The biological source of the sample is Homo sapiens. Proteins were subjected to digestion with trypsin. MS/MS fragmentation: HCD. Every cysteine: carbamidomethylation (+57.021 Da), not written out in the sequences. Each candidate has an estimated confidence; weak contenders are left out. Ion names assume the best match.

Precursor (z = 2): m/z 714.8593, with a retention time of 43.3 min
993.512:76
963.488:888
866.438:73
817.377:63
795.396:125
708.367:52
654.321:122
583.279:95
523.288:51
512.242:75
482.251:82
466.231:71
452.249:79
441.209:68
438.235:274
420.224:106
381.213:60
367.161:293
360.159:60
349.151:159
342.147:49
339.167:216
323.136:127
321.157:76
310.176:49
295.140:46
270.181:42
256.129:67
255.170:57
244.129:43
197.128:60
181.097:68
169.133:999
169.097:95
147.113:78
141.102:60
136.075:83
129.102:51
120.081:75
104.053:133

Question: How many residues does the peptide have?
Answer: 15 residues.

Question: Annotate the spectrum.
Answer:
- 129.102: y1-18
- 136.075: immonium Y
- 141.102: PA-28 internal
- 147.113: y1
- 169.097: PA internal
- 169.133: PV-28 internal
- 197.128: PV internal
- 256.129: GTP internal
- 310.176: y2
- 339.167: a4
- 349.151: b4-18
- 367.161: b4
- 381.213: y3
- 438.235: a5
- 441.209: PASGQ internal
- 452.249: y4
- 466.231: b5
- 482.251: y10(2+)
- 523.288: y5
- 708.367: y7
- 795.396: y8
- 866.438: y9
- 963.488: y10

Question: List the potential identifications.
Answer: [Gln->pyro-Glu]-QGTPVPASGQAAAYK
Conf.: secure, 99%

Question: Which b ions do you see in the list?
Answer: b4 and b5.

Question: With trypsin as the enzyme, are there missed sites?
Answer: No missed sites.

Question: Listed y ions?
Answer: y1, y2, y3, y4, y5, y7, y8, y9 and y10.

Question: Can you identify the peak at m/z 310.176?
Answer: m/z 310.176 represents y2, namely the last 2 residues (YK), charge 1+.